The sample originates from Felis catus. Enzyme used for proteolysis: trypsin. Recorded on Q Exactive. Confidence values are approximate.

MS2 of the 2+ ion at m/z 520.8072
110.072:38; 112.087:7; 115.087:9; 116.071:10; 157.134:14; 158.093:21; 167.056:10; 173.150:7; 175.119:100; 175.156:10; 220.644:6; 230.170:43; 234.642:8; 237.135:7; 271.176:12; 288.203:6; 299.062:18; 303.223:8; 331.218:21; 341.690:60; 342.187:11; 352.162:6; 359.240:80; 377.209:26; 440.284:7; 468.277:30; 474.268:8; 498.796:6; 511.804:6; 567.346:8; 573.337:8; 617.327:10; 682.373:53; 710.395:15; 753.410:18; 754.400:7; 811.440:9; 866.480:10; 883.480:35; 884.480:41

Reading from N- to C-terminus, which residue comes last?
Arginine, symbol R.

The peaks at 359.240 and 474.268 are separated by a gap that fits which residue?
The match is aspartate (D): gap 115.028, residue mass 115.027.

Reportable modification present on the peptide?
Yes, as follows: a TMT 6/10/11-plex tag on the N-terminus.

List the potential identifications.
(tmt)-THVDALR
Confidence: 99%
Also possible: none found

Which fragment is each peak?
175.119,y(1)
359.240,y(3)
341.690,b(4)^2
682.373,b(4)
230.170,intact tag
110.072,imm H
468.277,b(2)
377.209,b(5)^2
331.218,b(1)
158.093,y(1)-17
753.410,b(5)
710.395,y(6)
271.176,y(2)-17
567.346,b(3)
303.223,a(1)
573.337,y(5)
474.268,y(4)
112.087,imm R-17
440.284,a(2)
237.135,int. HV
288.203,y(2)
511.804,precursor-18^2
352.162,int. HVD

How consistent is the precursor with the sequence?
Against the calculated m/z of 520.8061, the error is +2.0 ppm.

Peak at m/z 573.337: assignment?
m/z: 573.337 | Ion: y(5) | Description: the last 5 residues (VDALR), charge 1+